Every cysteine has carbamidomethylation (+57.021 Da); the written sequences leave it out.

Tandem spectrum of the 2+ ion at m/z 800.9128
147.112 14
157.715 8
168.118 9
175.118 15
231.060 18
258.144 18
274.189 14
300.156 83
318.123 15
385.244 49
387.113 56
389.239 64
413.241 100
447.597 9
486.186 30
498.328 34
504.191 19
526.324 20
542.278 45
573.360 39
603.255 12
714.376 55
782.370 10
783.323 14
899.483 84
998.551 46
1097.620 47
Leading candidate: DDSSVVVGKPNDIQK
P(correct): 0.90
Mods: none | Formula: C67H113N19O26 | Precursor error: +0.4 ppm | Share of listed intensity explained: 48% | Cleavages seen: 6 of 14 | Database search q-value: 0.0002 | From protein: Nuclear pore complex protein Nup153 (LOC113506133, A0A7E5WVF1) | Residues: 488-502 | Protein's organism: Trichoplusia ni | Observed mass: 1599.811 Da | Stretches of unproven order: S3-V5, G8-K9, P10-Q14
Annotated peaks:
147.112 14 y1
157.715 8 ?
168.118 9 ?
175.118 15 ?
231.060 18 b2
258.144 18 y2-NH3
274.189 14 ?
300.156 83 ?
318.123 15 ?
385.244 49 internal SVVV
387.113 56 b4-H2O
389.239 64 ?
413.241 100 ?
447.597 9 ?
486.186 30 b5-H2O
498.328 34 ?
504.191 19 b5
526.324 20 ?
542.278 45 ?
573.360 39 ?
603.255 12 b6
714.376 55 y6
782.370 10 ?
783.323 14 ?
899.483 84 y8
998.551 46 y9
1097.620 47 y10

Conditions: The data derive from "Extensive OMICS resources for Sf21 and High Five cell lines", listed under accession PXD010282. Organisms in this study: Spodoptera frugiperda and Trichoplusia ni. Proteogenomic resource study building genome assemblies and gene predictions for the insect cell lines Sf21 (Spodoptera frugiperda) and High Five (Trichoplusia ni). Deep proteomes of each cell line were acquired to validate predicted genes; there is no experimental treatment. Experimental condition: strain: High Five; material: cells; extract: tryptic peptides, high pH reversed-phase prefractionated; method: MaxQuant Andromeda peak list, HCD FTMS. The peptides come from proteins digested with trypsin. The software merged each recognised isotope cluster into one peak at charge 1.